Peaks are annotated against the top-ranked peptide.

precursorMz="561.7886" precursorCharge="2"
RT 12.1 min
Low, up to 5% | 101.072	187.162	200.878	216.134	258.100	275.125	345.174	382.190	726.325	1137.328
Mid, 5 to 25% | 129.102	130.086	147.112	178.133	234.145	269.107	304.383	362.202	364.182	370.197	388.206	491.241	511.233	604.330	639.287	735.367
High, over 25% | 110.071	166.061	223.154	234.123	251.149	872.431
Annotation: imm. Q 101.072, imm. H 110.071, y1-H2O 129.102, y1-NH3 130.086, y1 147.112, y2-H2O 216.134, a2 223.154, y2 234.145, b2 251.149, int(HM) 269.107, int(HH) 275.125, y3-NH3 345.174, y3 362.202, b3-H2O 370.197, int(HMI) 382.190, b3 388.206, y4 491.241, int(HMIE) 511.233, y5 604.330, y6 735.367, y7 872.431
Best match: LHHMIEQSK 0.99
Modified residues: none
Calculated monoisotopic mass: 1121.5652 Da
Share of listed intensity explained: 79%
Bond coverage: 7 of 8
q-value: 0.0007
Observed mass: 1121.563 Da
Order not fixed by the main ion series: L1-H2

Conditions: Material from Prorocentrum donghaiense was analysed. Experimental condition: material: cells (field phytoplankton); setting: coastal sea, dinoflagellate bloom area; extract: tryptic peptides, high-pH reversed-phase fraction. Proteolysis: trypsin. Mass spectrometer Q Exactive HF, fragmentation HCD.